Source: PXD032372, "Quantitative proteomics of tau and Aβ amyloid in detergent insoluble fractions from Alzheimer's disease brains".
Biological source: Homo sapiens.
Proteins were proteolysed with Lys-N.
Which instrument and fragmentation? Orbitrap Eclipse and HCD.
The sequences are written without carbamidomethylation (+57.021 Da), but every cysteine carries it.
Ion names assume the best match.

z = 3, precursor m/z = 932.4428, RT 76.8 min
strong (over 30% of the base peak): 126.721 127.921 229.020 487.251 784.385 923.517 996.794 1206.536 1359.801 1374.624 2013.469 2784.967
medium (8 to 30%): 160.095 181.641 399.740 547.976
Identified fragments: y6 487.251, y9 +PEA 784.385, b10 1206.536, b12 +PA 1374.624
Best hit: KFQSCLSPEEPAPESPQVPEAPGGSAV
How sure: about even
Measured neutral mass: 2794.307 Da